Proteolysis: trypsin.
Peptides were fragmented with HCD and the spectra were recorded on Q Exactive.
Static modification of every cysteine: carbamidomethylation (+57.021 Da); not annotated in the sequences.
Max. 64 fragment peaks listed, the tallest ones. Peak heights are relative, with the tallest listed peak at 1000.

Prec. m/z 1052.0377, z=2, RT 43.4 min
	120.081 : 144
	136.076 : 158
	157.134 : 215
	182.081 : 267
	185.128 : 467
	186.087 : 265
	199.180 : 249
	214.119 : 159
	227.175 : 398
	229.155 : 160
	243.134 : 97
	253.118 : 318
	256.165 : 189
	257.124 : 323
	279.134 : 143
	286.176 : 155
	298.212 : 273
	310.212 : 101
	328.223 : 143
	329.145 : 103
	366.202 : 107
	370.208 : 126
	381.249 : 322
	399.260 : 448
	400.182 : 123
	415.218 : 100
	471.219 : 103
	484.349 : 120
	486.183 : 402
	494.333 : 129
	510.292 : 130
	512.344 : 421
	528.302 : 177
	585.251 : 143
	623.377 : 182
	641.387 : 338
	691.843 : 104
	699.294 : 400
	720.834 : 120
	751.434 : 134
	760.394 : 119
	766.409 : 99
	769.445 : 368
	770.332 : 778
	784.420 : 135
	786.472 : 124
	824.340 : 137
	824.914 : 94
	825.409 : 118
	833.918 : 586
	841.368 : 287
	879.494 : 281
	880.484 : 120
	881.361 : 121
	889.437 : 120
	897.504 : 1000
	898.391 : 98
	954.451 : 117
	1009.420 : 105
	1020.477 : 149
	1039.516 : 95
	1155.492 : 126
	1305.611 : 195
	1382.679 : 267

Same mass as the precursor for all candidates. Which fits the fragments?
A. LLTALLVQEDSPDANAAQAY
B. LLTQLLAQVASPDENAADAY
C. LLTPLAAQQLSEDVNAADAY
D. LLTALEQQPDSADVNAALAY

Answer: D, LLTALEQQPDSADVNAALAY.

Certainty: very strong
Peak annotations: 136.076 -> imm(Y); 157.134 -> int(AL-CO); 182.081 -> y(1); 185.128 -> int(AL); 186.087 -> int(NA); 199.180 -> a(2); 214.119 -> int(VN); 227.175 -> b(2); 243.134 -> int(LE); 253.118 -> y(2); 256.165 -> int(AAL); 257.124 -> int(QQ); 286.176 -> int(LTA); 310.212 -> b(3)-H2O; 328.223 -> b(3); 329.145 -> int(DVN); 366.202 -> y(3); 370.208 -> int(NAAL); 381.249 -> b(4)-H2O; 399.260 -> b(4); 400.182 -> int(ADVN); 415.218 -> int(TALE); 484.349 -> a(5); 486.183 -> int(PDSAD); 494.333 -> b(5)-H2O; 512.344 -> b(5); 585.251 -> int(PDSADV); 623.377 -> b(6)-H2O; 641.387 -> b(6); 751.434 -> b(7)-H2O; 769.445 -> b(7); 879.494 -> b(8)-H2O; 880.484 -> b(8)-NH3; 889.437 -> y(9)-H2O; 897.504 -> b(8); 1382.679 -> b(13)